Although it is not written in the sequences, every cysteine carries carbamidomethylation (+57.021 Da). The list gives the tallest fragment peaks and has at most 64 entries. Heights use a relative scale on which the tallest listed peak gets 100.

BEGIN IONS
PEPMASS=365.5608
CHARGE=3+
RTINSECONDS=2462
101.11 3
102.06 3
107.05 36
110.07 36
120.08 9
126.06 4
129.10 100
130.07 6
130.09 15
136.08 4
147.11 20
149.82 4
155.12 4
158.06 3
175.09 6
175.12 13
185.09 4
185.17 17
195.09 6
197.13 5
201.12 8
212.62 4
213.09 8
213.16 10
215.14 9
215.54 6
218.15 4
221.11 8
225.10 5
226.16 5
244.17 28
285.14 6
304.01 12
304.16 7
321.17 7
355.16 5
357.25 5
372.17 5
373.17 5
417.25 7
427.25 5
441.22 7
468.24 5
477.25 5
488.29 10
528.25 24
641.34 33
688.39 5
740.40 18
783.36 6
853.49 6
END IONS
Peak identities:
- y1 +R, 175.12
- y2 +E, 304.16
- y3 +H, 441.22
- y3^2, 221.11
- y4 +S, 528.25
- y5 +L, 641.34
- y5^2, 321.17
- y6 +V, 740.40
- y7 +L, 853.49
- y7^2, 427.25
- imm(K), 101.11
- imm(E), 102.06
- imm(H), 110.07
Putative IDs:
1. LKLVLSHER - high, 99%
Calculated monoisotopic mass: 1093.6608 Da; Error: -0.2 ppm; Intensity explained: 29%; Bonds covered: 7 of 8; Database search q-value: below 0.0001; Source protein: Cell division topological specificity factor (minE, A0AAI8MPG3); Species: Helicobacter cinaedi; Measured neutral mass: 1093.661 Da; Order not shown by the fragments: L1-K2

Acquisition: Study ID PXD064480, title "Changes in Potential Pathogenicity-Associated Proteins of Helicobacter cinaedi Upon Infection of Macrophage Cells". The sample derives from Helicobacter cinaedi CCUG 18818 = ATCC BAA-847. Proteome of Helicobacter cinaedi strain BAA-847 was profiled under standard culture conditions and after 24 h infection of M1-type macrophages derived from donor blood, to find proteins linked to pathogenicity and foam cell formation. Sample conditions: strain: ATCC BAA-847. Proteins were subjected to digestion with trypsin. Instrument | Q Exactive HF.